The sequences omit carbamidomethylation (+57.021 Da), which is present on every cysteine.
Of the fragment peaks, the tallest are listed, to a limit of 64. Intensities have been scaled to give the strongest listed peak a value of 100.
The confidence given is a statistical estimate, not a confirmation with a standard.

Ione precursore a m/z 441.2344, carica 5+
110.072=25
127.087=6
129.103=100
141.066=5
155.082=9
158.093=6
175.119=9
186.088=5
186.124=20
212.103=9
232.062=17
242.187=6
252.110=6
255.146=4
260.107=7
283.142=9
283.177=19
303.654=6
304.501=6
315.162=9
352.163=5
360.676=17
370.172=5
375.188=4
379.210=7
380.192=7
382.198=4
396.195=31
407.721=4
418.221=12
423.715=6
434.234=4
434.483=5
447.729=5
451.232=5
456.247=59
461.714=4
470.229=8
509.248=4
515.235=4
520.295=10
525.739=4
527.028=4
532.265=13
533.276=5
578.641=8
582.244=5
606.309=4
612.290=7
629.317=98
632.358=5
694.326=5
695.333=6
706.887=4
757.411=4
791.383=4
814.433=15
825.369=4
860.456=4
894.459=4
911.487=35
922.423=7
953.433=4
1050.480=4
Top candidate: PGGASVHNAMQLKPGKPNGWR (99%)
Mods: none; Theoretical neutral mass: 2201.1276 Da; Precursor mass error: +3.6 ppm; Protein match: ADP-ribosylhydrolase ARH1 (ADPRH, P54922); Position in protein: 99-119; Taxon: Homo sapiens; Stretches of unproven order: P1-G2, G19-W20
What each peak is: 175.119: y1 +R, 418.221: y3 +GW, 532.265: y4 +N, 629.317: y5 +P, 315.162: y5++, 757.411: y6 +K, 379.210: y6++, 814.433: y7 +G, 407.721: y7++, 911.487: y8 +P, 456.247: y8++, 304.501: y8+++, 520.295: y9++ +K, 578.641: y15+++, 155.082: b2 +PG, 212.103: b3 +G, 283.142: b4 +A, 370.172: b5 +S, 303.654: b7++ +VH, 360.676: b8++ +N, 791.383: b9 +A, 396.195: b9++, 922.423: b10 +M, 461.714: b10++, 1050.480: b11 +Q, 525.739: b11++, 158.093: y1-NH3, 515.235: y4-NH3, 612.290: y5-NH3, 894.459: y8-NH3, 632.358: y11-NH3++, 352.163: b5-H2O, 451.232: b6-H2O, 127.087: a2, 255.146: a4, 186.088: internal NA, 186.124: internal GK, 242.187: internal LK, 252.110: internal HN, 260.107: internal MQ, 283.177: internal KPG, 110.072: immonium H

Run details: The biological material was derived from Homo sapiens. Precursor fragmentation: HCD.